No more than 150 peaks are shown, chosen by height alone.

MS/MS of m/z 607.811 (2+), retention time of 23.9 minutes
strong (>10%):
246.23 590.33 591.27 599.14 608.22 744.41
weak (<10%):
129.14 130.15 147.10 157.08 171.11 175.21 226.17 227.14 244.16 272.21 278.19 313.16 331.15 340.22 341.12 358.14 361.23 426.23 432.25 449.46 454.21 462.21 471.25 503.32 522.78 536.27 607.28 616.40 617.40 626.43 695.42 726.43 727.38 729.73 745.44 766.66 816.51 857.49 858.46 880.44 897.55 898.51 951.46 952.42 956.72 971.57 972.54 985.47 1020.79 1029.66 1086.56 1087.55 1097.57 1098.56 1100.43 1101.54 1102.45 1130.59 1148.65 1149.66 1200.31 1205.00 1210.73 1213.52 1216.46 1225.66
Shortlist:
#1 QDNIQLAADAR	0.99
Mods: none; Formula: C49H83N17O19; Monoisotopic mass: 1213.6051 Da; Matched intensity: 35%; Precursor neutral mass: 1213.607 Da
Annotated peaks: y1-H2O+ 157.08 | y1+ 175.21 | b2-H2O+ 226.17 | b2-NH3+ 227.14 | b2+ 244.16 | y2+ 246.23 | b3-H2O+ 340.22 | b3-NH3+ 341.12 | b3+ 358.14 | y3+ 361.23 | y4+ 432.25 | b4-NH3+ 454.21 | b4+ 471.25 | y5+ 503.32 | precursor-H2O++ 599.14 | y6+ 616.40 | y6+ isotope 617.40 | b6-NH3+ 695.42 | y7-H2O+ 726.43 | y7-NH3+ 727.38 | y7+ 744.41 | y7+ isotope 745.44 | y8+ 857.49 | b9-H2O+ 951.46 | y9+ 971.57 | y9+ isotope 972.54 | y10+ 1086.56 | y10+ isotope 1087.55

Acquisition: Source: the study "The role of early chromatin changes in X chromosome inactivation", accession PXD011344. The sample was taken from Mus musculus. The protease used was trypsin. The instrument in this experiment was Orbitrap Fusion; ions were fragmented by HCD. Fragment masses are of low resolution, good to about 0.5 m/z.